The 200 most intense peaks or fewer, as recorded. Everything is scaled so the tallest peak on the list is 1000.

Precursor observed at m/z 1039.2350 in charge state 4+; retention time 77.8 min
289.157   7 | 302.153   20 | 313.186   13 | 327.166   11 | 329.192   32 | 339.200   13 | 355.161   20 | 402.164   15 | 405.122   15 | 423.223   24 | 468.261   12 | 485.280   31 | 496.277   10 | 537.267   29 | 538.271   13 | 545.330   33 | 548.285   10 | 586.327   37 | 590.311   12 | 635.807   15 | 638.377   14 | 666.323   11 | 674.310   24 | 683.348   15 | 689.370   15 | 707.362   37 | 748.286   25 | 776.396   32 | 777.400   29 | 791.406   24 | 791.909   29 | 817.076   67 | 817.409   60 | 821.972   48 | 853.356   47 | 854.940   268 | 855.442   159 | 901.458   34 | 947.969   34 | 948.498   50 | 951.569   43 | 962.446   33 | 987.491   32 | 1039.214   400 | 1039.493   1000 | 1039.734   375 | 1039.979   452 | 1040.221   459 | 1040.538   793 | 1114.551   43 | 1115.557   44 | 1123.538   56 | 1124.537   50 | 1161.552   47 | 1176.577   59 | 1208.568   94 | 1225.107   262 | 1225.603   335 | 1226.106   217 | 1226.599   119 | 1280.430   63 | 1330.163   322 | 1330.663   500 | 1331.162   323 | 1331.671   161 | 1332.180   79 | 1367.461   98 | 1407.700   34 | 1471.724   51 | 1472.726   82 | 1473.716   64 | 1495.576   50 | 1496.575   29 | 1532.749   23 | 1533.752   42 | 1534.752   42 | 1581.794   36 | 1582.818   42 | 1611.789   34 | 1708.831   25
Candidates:
1. WCDKSDEDDWSKPLPPSERLEQELFSGGNTGINFEK | 90%
Elemental formula: C182H269N47O63S; Precursor mass error: +2.4 ppm; Cleavages seen: 11 of 35; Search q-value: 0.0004; From protein: ATP-dependent RNA helicase DDX3X (Ddx3x, Q62167); Position in protein: 127-162; Species: Mus musculus; Order taken from the database: W1-D3, K4-W10, P13-L14, P16-L24, S26-T30, G31-I32, F34-K36
Annotation: 423.22 (y3); 537.27 (y4); 707.36 (y6); 1123.54 (y11); 635.81 (y12++); 1176.58 (y21++); 1225.11 (y22++); 817.08 (y22+++); 1330.16 (y24++); 405.12 (b3); 1280.43 (b10); 1367.46 (b11); 1495.58 (b12); 748.29 (b12++); 853.36 (b14++); 689.37 (y6-H2O); 791.41 (y7-NH3); 962.45 (y9-NH3); 683.35 (y13-H2O++); 313.19 (int SKP); 538.27 (y4 isotope); 817.41 (y22+++ isotope); 1124.54 (y11 isotope); 1225.60 (y22++ isotope); 1226.11 (y22++ 2nd isotope); 1226.60 (y22++ 3rd isotope); 1330.66 (y24++ isotope); 1331.16 (y24++ 2nd isotope); 1331.67 (y24++ 3rd isotope); 1496.58 (b12 isotope)

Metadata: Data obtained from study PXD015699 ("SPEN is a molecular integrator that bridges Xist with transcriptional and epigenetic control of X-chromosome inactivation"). The sample derives from Mus musculus. The study asks how the Xist-binding protein SPEN mediates gene silencing during X-chromosome loss of activity in mouse embryos and embryonic stem cells. Proteomics after GFP-trap pull-down from nuclear extracts was used to identify protein partners of SPEN's SPOC domain. Cleavage enzyme: trypsin. The fragmentation method was HCD, and the measurements were made on Q Exactive HF-X.